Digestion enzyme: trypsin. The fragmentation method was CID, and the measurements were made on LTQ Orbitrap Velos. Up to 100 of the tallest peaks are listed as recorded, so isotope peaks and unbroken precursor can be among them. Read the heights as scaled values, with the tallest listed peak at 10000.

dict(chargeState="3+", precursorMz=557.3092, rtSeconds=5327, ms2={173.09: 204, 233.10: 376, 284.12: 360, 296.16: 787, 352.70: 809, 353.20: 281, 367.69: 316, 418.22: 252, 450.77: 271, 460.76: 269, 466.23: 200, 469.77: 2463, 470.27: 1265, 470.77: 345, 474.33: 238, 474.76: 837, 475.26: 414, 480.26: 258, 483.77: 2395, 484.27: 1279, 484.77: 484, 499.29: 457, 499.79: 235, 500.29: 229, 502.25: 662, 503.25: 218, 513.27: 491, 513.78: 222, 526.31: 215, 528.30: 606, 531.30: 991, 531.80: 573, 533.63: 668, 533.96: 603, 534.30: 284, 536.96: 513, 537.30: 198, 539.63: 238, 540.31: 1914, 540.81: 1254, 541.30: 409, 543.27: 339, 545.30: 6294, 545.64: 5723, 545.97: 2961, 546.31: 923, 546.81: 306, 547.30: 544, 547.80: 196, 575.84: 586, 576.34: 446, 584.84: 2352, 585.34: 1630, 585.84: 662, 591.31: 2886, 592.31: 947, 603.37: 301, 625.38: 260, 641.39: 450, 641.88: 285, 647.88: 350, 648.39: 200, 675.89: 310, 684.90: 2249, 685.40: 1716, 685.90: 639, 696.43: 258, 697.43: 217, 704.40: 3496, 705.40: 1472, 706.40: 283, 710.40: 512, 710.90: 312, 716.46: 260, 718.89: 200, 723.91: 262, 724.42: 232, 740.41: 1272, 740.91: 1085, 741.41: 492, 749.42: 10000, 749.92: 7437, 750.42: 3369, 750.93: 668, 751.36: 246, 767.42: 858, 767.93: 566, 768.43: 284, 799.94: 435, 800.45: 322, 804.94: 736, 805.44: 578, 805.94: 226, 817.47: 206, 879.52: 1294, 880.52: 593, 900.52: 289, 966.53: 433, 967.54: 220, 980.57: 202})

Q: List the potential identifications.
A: ATESLLHTILPFAEK (firm)

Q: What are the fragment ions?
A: 749.42 y13++, 749.92 y13++ isotope, 704.40 y6, 750.42 y13++ 2nd isotope, 591.31 y5, 483.77 b9++, 584.84 y10++, 684.90 y12++, 540.31 b10++, 685.40 y12++ isotope, 585.34 y10++ isotope, 705.40 y6 isotope, 740.41 y13-H2O++, 540.81 b10++ isotope, 740.91 y13-H2O++ isotope, 531.30 b10-H2O++, 592.31 y5 isotope, 474.76 b9-H2O++, 352.70 y6++, 296.16 y5++, 533.63 y14+++, 502.25 b5, 585.84 y10++ 2nd isotope, 685.90 y12++ 2nd isotope, 528.30 y9++, 533.96 y14+++ isotope, 575.84 y10-H2O++, 531.80 b10-H2O++ isotope, 741.41 y13-H2O++ 2nd isotope, 641.39 y11++, 576.34 y10-H2O++ isotope, 799.94 y14++, 966.53 b9, 475.26 b9-H2O++ isotope, 284.12 b3-H2O, 800.45 y14++ isotope, 367.69 b7-H2O++, 675.89 y12-H2O++, 900.52 y8-H2O, 641.88 y11++ isotope, 534.30 y14+++ 2nd isotope, 706.40 y6 2nd isotope, 353.20 y6++ isotope, 450.77 y8-H2O++, 418.22 b8-H2O++, 967.54 b9 isotope, 503.25 b5 isotope, 817.47 y7, 173.09 b2